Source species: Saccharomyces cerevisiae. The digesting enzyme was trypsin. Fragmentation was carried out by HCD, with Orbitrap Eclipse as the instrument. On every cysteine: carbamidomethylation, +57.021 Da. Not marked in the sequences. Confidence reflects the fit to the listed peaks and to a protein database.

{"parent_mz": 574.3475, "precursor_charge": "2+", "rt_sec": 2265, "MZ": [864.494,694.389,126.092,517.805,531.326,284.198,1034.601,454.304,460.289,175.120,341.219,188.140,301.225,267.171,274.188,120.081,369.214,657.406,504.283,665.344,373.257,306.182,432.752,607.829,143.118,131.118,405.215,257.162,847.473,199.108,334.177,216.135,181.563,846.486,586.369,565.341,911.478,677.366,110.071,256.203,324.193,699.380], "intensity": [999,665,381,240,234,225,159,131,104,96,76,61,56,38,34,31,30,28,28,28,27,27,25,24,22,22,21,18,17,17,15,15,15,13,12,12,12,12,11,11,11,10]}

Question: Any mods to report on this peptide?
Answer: Yes: acetylation on K2 and acetylation on K3.

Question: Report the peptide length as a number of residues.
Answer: Number of residues: 9.

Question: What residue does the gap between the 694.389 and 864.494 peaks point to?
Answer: The gap equals 170.105 and corresponds to lysine (K) with acetylation, which has a residue mass of 170.106.

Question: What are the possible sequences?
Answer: IK[+42.0106]K[+42.0106]YASVVR
How sure: highly likely

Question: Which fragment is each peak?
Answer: 126.092 imm. K(ac)-NH3 | 143.118 imm. K(ac) | 175.120 y1 | 256.203 a2 | 257.162 y2-NH3 | 267.171 b2-NH3 | 274.188 y2 | 284.198 b2 | 306.182 internal K[+42.0106]Y-CO | 334.177 internal K[+42.0106]Y | 341.219 internal K[+42.0106]K[+42.0106] | 373.257 y3 | 405.215 internal K[+42.0106]YA | 432.752 y7++ | 454.304 b3 | 460.289 y4 | 504.283 internal K[+42.0106]K[+42.0106]Y | 517.805 y8++ | 531.326 y5 | 565.341 p-H2O++ | 677.366 y6-NH3 | 694.389 y6 | 846.486 y7-H2O | 847.473 y7-NH3 | 864.494 y7 | 1034.601 y8

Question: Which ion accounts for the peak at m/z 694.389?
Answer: m/z 694.389 is assigned as y6, that is, the last 6 residues (YASVVR), charge 1+.